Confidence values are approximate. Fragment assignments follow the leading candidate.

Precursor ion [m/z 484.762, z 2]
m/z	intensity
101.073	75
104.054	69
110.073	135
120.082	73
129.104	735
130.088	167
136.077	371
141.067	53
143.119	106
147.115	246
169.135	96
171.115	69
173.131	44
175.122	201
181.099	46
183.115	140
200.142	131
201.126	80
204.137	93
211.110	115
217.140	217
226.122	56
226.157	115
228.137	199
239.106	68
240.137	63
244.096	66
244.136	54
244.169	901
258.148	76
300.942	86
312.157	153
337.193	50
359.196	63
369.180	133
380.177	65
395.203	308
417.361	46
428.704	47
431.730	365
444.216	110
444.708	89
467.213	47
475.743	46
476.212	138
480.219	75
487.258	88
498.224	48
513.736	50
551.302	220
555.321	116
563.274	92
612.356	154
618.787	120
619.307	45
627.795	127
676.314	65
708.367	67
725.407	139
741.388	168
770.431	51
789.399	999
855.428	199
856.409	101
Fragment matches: 147.115 -> y1 +K; 244.169 -> y2 +P; 359.196 -> y3 +D; 555.321 -> y5 +PV; 741.388 -> y7 +EG; 855.428 -> y8 +N; 228.137 -> b2 +IN; 129.104 -> y1-H2O; 130.088 -> y1-NH3; 226.157 -> y2-H2O; 211.110 -> b2-NH3; 200.142 -> a2; 312.157 -> internal-PVD; 369.180 -> internal-GPVD
Peptide: INEGPVDPK
Est. probability: 99%
Alternative assignments: -
Modified residues: none; Chemical formula: C42H69N11O15; Monoisotopic mass: 967.4975 Da; Matched intensity: 36%; Precursor neutral mass: 967.509 Da; Termini: one end was not made by the enzyme

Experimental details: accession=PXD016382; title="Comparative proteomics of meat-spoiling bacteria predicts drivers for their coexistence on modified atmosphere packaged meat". Experimental condition: material: bacterial cells; medium: meat simulation medium; time: exponential growth phase. The sample was digested using trypsin. MS2 spectra: HCD, acquired on Q Exactive HF-X.